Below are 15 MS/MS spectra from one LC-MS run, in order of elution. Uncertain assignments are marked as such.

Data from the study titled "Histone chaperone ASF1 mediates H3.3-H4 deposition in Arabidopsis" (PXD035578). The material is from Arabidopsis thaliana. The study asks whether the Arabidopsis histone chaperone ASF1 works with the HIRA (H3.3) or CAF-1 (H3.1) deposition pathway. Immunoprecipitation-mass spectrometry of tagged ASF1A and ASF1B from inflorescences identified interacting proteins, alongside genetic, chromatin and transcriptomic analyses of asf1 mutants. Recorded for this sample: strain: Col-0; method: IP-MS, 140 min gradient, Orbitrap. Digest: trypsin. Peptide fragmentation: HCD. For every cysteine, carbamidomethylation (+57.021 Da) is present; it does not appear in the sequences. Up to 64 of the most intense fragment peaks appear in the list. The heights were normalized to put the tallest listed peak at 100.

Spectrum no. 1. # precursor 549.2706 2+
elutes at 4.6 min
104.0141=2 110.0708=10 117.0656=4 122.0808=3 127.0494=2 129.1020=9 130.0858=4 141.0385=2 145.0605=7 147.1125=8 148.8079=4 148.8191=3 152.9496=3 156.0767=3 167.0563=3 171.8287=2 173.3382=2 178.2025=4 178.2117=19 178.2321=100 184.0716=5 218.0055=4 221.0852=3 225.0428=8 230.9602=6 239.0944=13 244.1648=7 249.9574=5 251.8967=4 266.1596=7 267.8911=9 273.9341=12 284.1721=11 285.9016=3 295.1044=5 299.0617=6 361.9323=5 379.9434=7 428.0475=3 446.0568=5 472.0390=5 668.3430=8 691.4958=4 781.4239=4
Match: GSGDLNNGVHK 90%
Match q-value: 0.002 | Order taken from the database: G1-S2, G3-D4, N6-V9
Assignments:
104.0141=2[?] 110.0708=10[imm. H] 117.0656=4[a2] 122.0808=3[?] 127.0494=2[b2-H2O] 129.1020=9[y1-H2O] 130.0858=4[y1-NH3] 141.0385=2[?] 145.0605=7[b2] 147.1125=8[y1] 148.8079=4[?] 148.8191=3[?] 152.9496=3[?] 156.0767=3[?] 167.0563=3[?] 171.8287=2[?] 173.3382=2[?] 178.2025=4[?] 178.2117=19[?] 178.2321=100[?] 184.0716=5[b3-H2O] 218.0055=4[?] 221.0852=3[?] 225.0428=8[?] 230.9602=6[?] 239.0944=13[?] 244.1648=7[?] 249.9574=5[?] 251.8967=4[?] 266.1596=7[y2-H2O] 267.8911=9[?] 273.9341=12[?] 284.1721=11[y2] 285.9016=3[?] 295.1044=5[?] 299.0617=6[?] 361.9323=5[?] 379.9434=7[?] 428.0475=3[?] 446.0568=5[?] 472.0390=5[?] 668.3430=8[y6] 691.4958=4[?] 781.4239=4[y7]

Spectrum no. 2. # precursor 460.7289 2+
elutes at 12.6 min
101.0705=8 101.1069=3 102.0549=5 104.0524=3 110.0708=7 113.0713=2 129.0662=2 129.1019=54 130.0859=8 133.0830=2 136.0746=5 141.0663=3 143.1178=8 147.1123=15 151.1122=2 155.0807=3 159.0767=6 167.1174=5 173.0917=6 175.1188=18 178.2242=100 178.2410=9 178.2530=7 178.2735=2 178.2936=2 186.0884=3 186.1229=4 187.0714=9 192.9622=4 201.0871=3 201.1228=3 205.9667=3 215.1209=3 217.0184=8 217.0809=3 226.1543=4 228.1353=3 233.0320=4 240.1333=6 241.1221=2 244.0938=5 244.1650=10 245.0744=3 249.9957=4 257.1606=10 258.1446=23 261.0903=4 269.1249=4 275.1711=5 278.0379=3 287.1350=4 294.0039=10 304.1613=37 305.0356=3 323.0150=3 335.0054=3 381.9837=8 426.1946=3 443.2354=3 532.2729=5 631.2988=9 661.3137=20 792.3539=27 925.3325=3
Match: KMEIDER 90%
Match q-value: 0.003 | Order taken from the database: I4-D5
Assignments:
101.0705=8[?] 101.1069=3[a1] 102.0549=5[imm. E] 104.0524=3[imm. M] 110.0708=7[?] 113.0713=2[?] 129.0662=2[?] 129.1019=54[?] 130.0859=8[?] 133.0830=2[?] 136.0746=5[?] 141.0663=3[?] 143.1178=8[?] 147.1123=15[?] 151.1122=2[?] 155.0807=3[?] 159.0767=6[?] 167.1174=5[?] 173.0917=6[?] 175.1188=18[y1] 178.2242=100[?] 178.2410=9[?] 178.2530=7[?] 178.2735=2[?] 178.2936=2[?] 186.0884=3[?] 186.1229=4[?] 187.0714=9[?] 192.9622=4[?] 201.0871=3[?] 201.1228=3[?] 205.9667=3[?] 215.1209=3[?] 217.0184=8[?] 217.0809=3[?] 226.1543=4[?] 228.1353=3[?] 233.0320=4[?] 240.1333=6[?] 241.1221=2[?] 244.0938=5[?] 244.1650=10[?] 245.0744=3[?] 249.9957=4[?] 257.1606=10[?] 258.1446=23[?] 261.0903=4[?] 269.1249=4[?] 275.1711=5[?] 278.0379=3[?] 287.1350=4[y2-NH3] 294.0039=10[?] 304.1613=37[y2] 305.0356=3[?] 323.0150=3[?] 335.0054=3[?] 381.9837=8[?] 426.1946=3[?] 443.2354=3[?] 532.2729=5[y4] 631.2988=9[?] 661.3137=20[y5] 792.3539=27[y6] 925.3325=3[?]

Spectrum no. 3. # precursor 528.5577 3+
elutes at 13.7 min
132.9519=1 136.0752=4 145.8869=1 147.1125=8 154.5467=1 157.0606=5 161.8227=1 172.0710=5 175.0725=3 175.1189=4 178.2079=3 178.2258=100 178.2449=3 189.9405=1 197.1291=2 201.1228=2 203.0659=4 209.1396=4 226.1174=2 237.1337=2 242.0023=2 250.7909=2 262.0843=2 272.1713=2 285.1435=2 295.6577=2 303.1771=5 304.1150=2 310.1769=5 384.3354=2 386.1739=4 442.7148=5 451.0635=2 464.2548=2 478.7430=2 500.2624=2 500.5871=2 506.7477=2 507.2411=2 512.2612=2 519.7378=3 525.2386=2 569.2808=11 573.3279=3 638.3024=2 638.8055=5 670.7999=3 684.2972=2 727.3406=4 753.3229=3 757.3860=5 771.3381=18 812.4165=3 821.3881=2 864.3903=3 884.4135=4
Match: SDTCAANHTCGVYK 85%
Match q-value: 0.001 | Order taken from the database: S1-D2, C4-A5, A6-N7, T9-V12
Assignments:
132.9519=1[?] 136.0752=4[imm. Y] 145.8869=1[?] 147.1125=8[y1] 154.5467=1[?] 157.0606=5[?] 161.8227=1[?] 172.0710=5[?] 175.0725=3[a2] 175.1189=4[?] 178.2079=3[?] 178.2258=100[?] 178.2449=3[?] 189.9405=1[?] 197.1291=2[?] 201.1228=2[?] 203.0659=4[b2] 209.1396=4[?] 226.1174=2[?] 237.1337=2[?] 242.0023=2[?] 250.7909=2[?] 262.0843=2[?] 272.1713=2[?] 285.1435=2[?] 295.6577=2[?] 303.1771=5[?] 304.1150=2[b3] 310.1769=5[y2] 384.3354=2[?] 386.1739=4[?] 442.7148=5[?] 451.0635=2[?] 464.2548=2[?] 478.7430=2[?] 500.2624=2[?] 500.5871=2[?] 506.7477=2[?] 507.2411=2[?] 512.2612=2[?] 519.7378=3[?] 525.2386=2[y9 2+] 569.2808=11[?] 573.3279=3[?] 638.3024=2[?] 638.8055=5[?] 670.7999=3[?] 684.2972=2[?] 727.3406=4[y6] 753.3229=3[?] 757.3860=5[?] 771.3381=18[?] 812.4165=3[?] 821.3881=2[?] 864.3903=3[y7] 884.4135=4[?]

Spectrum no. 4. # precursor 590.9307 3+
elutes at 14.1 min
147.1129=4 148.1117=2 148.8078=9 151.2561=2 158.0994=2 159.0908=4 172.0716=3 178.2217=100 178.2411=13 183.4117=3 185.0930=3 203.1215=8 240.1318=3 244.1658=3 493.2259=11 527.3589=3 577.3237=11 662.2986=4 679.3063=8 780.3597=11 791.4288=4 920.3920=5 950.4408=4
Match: KSSETESNGATWGSSDK 90%
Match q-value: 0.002 | Order taken from the database: K1-E6, S7-G9, G13-D16
Assignments:
147.1129=4[y1] 148.1117=2[?] 148.8078=9[?] 151.2561=2[?] 158.0994=2[?] 159.0908=4[imm. W] 172.0716=3[?] 178.2217=100[?] 178.2411=13[?] 183.4117=3[?] 185.0930=3[?] 203.1215=8[?] 240.1318=3[?] 244.1658=3[?] 493.2259=11[y5] 527.3589=3[?] 577.3237=11[?] 662.2986=4[b6] 679.3063=8[y6] 780.3597=11[y7] 791.4288=4[?] 920.3920=5[b9] 950.4408=4[?]

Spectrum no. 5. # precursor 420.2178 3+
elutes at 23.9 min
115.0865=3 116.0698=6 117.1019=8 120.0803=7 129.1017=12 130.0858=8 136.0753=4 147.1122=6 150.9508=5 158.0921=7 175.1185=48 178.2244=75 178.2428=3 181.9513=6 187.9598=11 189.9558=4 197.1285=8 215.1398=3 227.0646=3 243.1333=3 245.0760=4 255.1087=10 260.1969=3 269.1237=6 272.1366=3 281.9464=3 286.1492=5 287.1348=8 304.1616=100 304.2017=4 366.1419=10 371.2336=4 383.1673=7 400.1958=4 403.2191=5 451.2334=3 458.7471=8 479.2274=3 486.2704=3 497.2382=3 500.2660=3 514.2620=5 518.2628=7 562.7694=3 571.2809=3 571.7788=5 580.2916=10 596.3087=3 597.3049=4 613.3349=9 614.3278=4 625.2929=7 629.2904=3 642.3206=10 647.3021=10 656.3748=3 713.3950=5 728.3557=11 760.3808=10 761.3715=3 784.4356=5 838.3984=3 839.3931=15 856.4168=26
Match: VQDRLEVDER 95%
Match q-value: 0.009 | Order taken from the database: Q2-D3, V7-D8
Assignments:
115.0865=3[?] 116.0698=6[?] 117.1019=8[?] 120.0803=7[?] 129.1017=12[?] 130.0858=8[?] 136.0753=4[?] 147.1122=6[?] 150.9508=5[?] 158.0921=7[y1-NH3] 175.1185=48[y1] 178.2244=75[?] 178.2428=3[?] 181.9513=6[?] 187.9598=11[?] 189.9558=4[?] 197.1285=8[?] 215.1398=3[?] 227.0646=3[?] 243.1333=3[?] 245.0760=4[?] 255.1087=10[?] 260.1969=3[?] 269.1237=6[?] 272.1366=3[?] 281.9464=3[?] 286.1492=5[y2-H2O] 287.1348=8[y2-NH3] 304.1616=100[y2] 304.2017=4[?] 366.1419=10[?] 371.2336=4[?] 383.1673=7[?] 400.1958=4[internal QDR] 403.2191=5[?] 451.2334=3[?] 458.7471=8[y7 2+] 479.2274=3[?] 486.2704=3[?] 497.2382=3[?] 500.2660=3[?] 514.2620=5[internal DRLE] 518.2628=7[y4] 562.7694=3[?] 571.2809=3[y9-H2O 2+] 571.7788=5[y9-NH3 2+] 580.2916=10[y9 2+] 596.3087=3[?] 597.3049=4[?] 613.3349=9[?] 614.3278=4[?] 625.2929=7[?] 629.2904=3[y5-H2O] 642.3206=10[?] 647.3021=10[y5] 656.3748=3[?] 713.3950=5[?] 728.3557=11[?] 760.3808=10[y6] 761.3715=3[?] 784.4356=5[?] 838.3984=3[?] 839.3931=15[?] 856.4168=26[?]

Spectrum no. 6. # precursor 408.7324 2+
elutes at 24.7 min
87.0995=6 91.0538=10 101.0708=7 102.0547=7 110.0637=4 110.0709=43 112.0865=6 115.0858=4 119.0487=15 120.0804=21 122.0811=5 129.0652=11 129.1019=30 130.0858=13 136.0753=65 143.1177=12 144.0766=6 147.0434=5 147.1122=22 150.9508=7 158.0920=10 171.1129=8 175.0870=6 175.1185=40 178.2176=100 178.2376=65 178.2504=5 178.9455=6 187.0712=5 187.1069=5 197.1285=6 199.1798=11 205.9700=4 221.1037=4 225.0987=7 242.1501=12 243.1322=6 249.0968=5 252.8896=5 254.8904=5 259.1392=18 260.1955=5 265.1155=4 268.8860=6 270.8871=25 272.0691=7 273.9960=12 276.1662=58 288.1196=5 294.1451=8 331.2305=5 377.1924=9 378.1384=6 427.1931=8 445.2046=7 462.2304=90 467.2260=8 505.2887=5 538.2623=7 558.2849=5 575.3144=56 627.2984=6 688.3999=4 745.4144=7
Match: AGLIGETR 90%
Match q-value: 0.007 | Order taken from the database: G5-E6
Assignments:
87.0995=6[?] 91.0538=10[?] 101.0708=7[a2] 102.0547=7[imm. E] 110.0637=4[?] 110.0709=43[?] 112.0865=6[imm. R-NH3] 115.0858=4[?] 119.0487=15[?] 120.0804=21[?] 122.0811=5[?] 129.0652=11[b2] 129.1019=30[?] 130.0858=13[?] 136.0753=65[?] 143.1177=12[?] 144.0766=6[?] 147.0434=5[?] 147.1122=22[?] 150.9508=7[?] 158.0920=10[y1-NH3] 171.1129=8[?] 175.0870=6[?] 175.1185=40[y1] 178.2176=100[?] 178.2376=65[?] 178.2504=5[?] 178.9455=6[?] 187.0712=5[?] 187.1069=5[?] 197.1285=6[?] 199.1798=11[?] 205.9700=4[?] 221.1037=4[?] 225.0987=7[?] 242.1501=12[b3] 243.1322=6[?] 249.0968=5[?] 252.8896=5[?] 254.8904=5[?] 259.1392=18[y2-NH3] 260.1955=5[?] 265.1155=4[?] 268.8860=6[?] 270.8871=25[?] 272.0691=7[?] 273.9960=12[?] 276.1662=58[y2] 288.1196=5[internal GET] 294.1451=8[?] 331.2305=5[?] 377.1924=9[?] 378.1384=6[?] 427.1931=8[?] 445.2046=7[y4-NH3] 462.2304=90[y4] 467.2260=8[?] 505.2887=5[?] 538.2623=7[?] 558.2849=5[y5-NH3] 575.3144=56[y5] 627.2984=6[?] 688.3999=4[y6] 745.4144=7[y7]

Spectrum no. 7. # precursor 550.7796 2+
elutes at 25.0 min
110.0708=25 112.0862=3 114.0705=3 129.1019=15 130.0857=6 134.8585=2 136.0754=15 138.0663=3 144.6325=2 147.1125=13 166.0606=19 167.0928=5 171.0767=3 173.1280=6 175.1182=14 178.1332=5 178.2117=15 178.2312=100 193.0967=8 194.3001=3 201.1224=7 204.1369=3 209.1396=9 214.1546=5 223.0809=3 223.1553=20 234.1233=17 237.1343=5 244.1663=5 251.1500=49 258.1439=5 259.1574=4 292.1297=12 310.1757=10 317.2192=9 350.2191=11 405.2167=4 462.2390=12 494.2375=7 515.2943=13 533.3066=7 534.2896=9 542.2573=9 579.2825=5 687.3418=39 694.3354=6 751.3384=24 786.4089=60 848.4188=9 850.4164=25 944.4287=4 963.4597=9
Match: LHVGDM(ox)ISGR 85%
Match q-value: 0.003 | Order taken from the database: G4-G9
Assignments:
110.0708=25[imm. H] 112.0862=3[imm. R-NH3] 114.0705=3[?] 129.1019=15[?] 130.0857=6[?] 134.8585=2[?] 136.0754=15[?] 138.0663=3[?] 144.6325=2[?] 147.1125=13[?] 166.0606=19[?] 167.0928=5[?] 171.0767=3[?] 173.1280=6[?] 175.1182=14[y1] 178.1332=5[?] 178.2117=15[?] 178.2312=100[?] 193.0967=8[?] 194.3001=3[?] 201.1224=7[?] 204.1369=3[?] 209.1396=9[?] 214.1546=5[?] 223.0809=3[?] 223.1553=20[a2] 234.1233=17[?] 237.1343=5[?] 244.1663=5[?] 251.1500=49[b2] 258.1439=5[internal ISG] 259.1574=4[?] 292.1297=12[?] 310.1757=10[?] 317.2192=9[?] 350.2191=11[b3] 405.2167=4[?] 462.2390=12[y9-CH4SO 2+] 494.2375=7[y9 2+] 515.2943=13[y5-CH4SO] 533.3066=7[?] 534.2896=9[?] 542.2573=9[?] 579.2825=5[?] 687.3418=39[y7-CH4SO] 694.3354=6[?] 751.3384=24[y7] 786.4089=60[y8-CH4SO] 848.4188=9[?] 850.4164=25[y8] 944.4287=4[?] 963.4597=9[?]

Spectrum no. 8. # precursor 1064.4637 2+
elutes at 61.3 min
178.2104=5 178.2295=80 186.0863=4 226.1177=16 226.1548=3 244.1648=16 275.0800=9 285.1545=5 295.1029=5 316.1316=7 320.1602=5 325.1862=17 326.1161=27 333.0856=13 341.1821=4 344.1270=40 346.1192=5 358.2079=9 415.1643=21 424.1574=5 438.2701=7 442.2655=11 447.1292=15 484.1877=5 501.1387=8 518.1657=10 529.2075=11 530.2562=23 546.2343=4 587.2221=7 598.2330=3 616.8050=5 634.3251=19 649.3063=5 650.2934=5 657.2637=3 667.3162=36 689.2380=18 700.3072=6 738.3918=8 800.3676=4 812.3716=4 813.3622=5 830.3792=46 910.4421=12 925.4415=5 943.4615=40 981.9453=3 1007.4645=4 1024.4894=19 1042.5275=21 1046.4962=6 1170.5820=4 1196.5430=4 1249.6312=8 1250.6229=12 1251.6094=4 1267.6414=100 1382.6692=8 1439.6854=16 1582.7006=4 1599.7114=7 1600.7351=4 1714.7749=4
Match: IESDSFSEEAPTTSSSDNPK 25%
Assignments:
178.2104=5[?] 178.2295=80[?] 186.0863=4[?] 226.1177=16[?] 226.1548=3[y2-H2O] 244.1648=16[y2] 275.0800=9[?] 285.1545=5[?] 295.1029=5[?] 316.1316=7[?] 320.1602=5[?] 325.1862=17[?] 326.1161=27[?] 333.0856=13[?] 341.1821=4[y3-NH3] 344.1270=40[?] 346.1192=5[?] 358.2079=9[y3] 415.1643=21[?] 424.1574=5[?] 438.2701=7[?] 442.2655=11[?] 447.1292=15[?] 484.1877=5[?] 501.1387=8[?] 518.1657=10[?] 529.2075=11[?] 530.2562=23[?] 546.2343=4[?] 587.2221=7[?] 598.2330=3[?] 616.8050=5[?] 634.3251=19[?] 649.3063=5[?] 650.2934=5[?] 657.2637=3[?] 667.3162=36[?] 689.2380=18[?] 700.3072=6[?] 738.3918=8[?] 800.3676=4[?] 812.3716=4[?] 813.3622=5[?] 830.3792=46[?] 910.4421=12[?] 925.4415=5[?] 943.4615=40[?] 981.9453=3[?] 1007.4645=4[?] 1024.4894=19[?] 1042.5275=21[?] 1046.4962=6[?] 1170.5820=4[?] 1196.5430=4[?] 1249.6312=8[?] 1250.6229=12[?] 1251.6094=4[?] 1267.6414=100[?] 1382.6692=8[?] 1439.6854=16[?] 1582.7006=4[?] 1599.7114=7[?] 1600.7351=4[?] 1714.7749=4[?]

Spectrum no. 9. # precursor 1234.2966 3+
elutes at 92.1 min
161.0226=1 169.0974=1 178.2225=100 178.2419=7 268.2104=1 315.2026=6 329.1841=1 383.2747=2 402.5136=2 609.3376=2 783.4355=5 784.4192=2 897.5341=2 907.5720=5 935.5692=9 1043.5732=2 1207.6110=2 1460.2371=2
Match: no confident match

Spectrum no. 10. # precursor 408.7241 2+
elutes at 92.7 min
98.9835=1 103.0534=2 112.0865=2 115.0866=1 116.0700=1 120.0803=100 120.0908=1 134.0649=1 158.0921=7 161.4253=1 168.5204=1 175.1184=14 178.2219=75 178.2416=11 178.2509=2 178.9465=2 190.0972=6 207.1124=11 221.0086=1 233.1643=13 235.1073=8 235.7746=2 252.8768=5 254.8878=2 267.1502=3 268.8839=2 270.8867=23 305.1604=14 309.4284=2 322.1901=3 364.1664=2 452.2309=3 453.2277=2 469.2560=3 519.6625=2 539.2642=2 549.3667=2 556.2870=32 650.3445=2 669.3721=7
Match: unidentified

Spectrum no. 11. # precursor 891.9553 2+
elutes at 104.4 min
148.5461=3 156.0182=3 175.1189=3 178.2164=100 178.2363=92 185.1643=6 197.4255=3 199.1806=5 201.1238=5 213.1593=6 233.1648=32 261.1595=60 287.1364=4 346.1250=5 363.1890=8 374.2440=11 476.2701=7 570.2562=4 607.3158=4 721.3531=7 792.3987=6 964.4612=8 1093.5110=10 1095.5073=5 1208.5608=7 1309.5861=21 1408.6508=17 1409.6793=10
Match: none found

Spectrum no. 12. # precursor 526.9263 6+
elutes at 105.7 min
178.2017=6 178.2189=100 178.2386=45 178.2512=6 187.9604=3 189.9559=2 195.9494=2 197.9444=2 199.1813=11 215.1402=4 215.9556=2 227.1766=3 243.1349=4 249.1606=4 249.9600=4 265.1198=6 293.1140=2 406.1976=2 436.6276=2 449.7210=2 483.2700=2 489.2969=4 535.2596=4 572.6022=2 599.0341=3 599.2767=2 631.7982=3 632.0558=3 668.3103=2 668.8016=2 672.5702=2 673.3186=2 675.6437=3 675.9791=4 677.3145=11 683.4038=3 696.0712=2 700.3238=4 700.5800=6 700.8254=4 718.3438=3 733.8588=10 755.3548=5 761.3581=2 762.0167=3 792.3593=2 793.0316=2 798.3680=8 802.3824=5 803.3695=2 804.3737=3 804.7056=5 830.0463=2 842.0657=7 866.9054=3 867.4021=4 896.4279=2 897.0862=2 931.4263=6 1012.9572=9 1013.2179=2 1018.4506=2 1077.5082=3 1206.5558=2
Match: unidentified

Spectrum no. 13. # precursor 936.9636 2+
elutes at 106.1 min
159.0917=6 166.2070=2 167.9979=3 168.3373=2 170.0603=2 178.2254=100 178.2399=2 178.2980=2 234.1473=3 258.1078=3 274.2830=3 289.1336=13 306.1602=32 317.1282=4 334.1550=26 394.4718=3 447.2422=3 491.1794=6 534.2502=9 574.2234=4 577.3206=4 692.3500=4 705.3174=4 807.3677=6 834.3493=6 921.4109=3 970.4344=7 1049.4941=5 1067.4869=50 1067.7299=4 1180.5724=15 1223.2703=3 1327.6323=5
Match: no peptide assigned

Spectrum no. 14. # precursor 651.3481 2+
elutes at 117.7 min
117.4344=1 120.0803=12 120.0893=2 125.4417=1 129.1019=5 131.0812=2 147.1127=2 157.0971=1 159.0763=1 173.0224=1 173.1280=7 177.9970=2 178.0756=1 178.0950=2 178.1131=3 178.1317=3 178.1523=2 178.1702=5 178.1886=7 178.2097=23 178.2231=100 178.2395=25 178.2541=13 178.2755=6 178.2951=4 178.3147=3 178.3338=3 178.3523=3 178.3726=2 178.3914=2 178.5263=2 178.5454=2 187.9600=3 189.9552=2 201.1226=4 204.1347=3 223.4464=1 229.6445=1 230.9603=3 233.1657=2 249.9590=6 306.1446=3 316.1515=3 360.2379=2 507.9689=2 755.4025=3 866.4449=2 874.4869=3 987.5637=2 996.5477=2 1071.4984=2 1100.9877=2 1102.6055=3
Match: SAFIQGFSLFGK 75%
Assignments:
117.4344=1[?] 120.0803=12[imm. F] 120.0893=2[?] 125.4417=1[?] 129.1019=5[y1-H2O] 131.0812=2[a2] 147.1127=2[y1] 157.0971=1[?] 159.0763=1[b2] 173.0224=1[?] 173.1280=7[?] 177.9970=2[?] 178.0756=1[?] 178.0950=2[?] 178.1131=3[?] 178.1317=3[?] 178.1523=2[?] 178.1702=5[?] 178.1886=7[?] 178.2097=23[?] 178.2231=100[?] 178.2395=25[?] 178.2541=13[?] 178.2755=6[?] 178.2951=4[?] 178.3147=3[?] 178.3338=3[?] 178.3523=3[?] 178.3726=2[?] 178.3914=2[?] 178.5263=2[?] 178.5454=2[?] 187.9600=3[?] 189.9552=2[?] 201.1226=4[?] 204.1347=3[y2] 223.4464=1[?] 229.6445=1[?] 230.9603=3[?] 233.1657=2[?] 249.9590=6[?] 306.1446=3[b3] 316.1515=3[?] 360.2379=2[?] 507.9689=2[?] 755.4025=3[y7] 866.4449=2[y8-NH3] 874.4869=3[?] 987.5637=2[?] 996.5477=2[y9] 1071.4984=2[?] 1100.9877=2[?] 1102.6055=3[?]

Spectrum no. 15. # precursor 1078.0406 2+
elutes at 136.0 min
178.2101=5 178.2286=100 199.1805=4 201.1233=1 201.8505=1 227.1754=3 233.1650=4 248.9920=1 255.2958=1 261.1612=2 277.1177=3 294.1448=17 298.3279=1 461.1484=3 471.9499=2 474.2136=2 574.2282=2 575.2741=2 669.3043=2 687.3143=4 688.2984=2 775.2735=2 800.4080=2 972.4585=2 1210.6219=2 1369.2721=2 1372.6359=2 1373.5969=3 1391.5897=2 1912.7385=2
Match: unassigned